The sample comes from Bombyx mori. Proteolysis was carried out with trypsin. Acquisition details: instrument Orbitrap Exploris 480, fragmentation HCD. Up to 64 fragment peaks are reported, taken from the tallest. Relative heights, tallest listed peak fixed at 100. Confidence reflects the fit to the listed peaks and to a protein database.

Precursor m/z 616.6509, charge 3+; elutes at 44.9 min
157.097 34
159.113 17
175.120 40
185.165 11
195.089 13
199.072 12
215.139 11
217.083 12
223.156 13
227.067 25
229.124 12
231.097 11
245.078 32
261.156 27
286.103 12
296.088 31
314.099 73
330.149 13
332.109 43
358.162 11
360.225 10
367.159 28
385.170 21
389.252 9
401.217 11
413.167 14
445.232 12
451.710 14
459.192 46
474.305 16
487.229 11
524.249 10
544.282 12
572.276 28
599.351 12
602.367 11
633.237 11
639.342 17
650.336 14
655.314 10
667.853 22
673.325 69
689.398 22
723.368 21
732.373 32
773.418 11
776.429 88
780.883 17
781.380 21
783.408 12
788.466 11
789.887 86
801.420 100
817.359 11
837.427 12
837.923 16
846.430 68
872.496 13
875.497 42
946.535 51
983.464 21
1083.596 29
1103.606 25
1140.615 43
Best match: GVIDEGHGHAVSSQSIVR [99%]
Mods: none | Matched intensity: 49% | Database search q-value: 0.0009 | Observed mass: 1846.931 Da | Residues whose order the peaks leave open: G1-V2, S15-V17
Ion assignments:
157.097 34 b2
159.113 17 ?
175.120 40 y1
185.165 11 ?
195.089 13 internal GH
199.072 12 ?
215.139 11 ?
217.083 12 internal DE-CO
223.156 13 ?
227.067 25 internal DE-H2O
229.124 12 ?
231.097 11 ?
245.078 32 internal DE
261.156 27 ?
286.103 12 ?
296.088 31 ?
314.099 73 ?
330.149 13 ?
332.109 43 ?
358.162 11 internal IDE
360.225 10 ?
367.159 28 ?
385.170 21 ?
389.252 9 ?
401.217 11 ?
413.167 14 ?
445.232 12 ?
451.710 14 b9^2
459.192 46 ?
474.305 16 y4
487.229 11 b10^2
524.249 10 ?
544.282 12 ?
572.276 28 ?
599.351 12 ?
602.367 11 y5
633.237 11 ?
639.342 17 y12^2
650.336 14 ?
655.314 10 ?
667.853 22 y13^2
673.325 69 ?
689.398 22 y6
723.368 21 y14-H2O^2
732.373 32 y14^2
773.418 11 ?
776.429 88 y7
780.883 17 y15-H2O^2
781.380 21 y15-NH3^2
783.408 12 ?
788.466 11 ?
789.887 86 y15^2
801.420 100 ?
817.359 11 ?
837.427 12 ?
837.923 16 y16-NH3^2
846.430 68 y16^2
872.496 13 ?
875.497 42 y8
946.535 51 y9
983.464 21 ?
1083.596 29 y10
1103.606 25 ?
1140.615 43 y11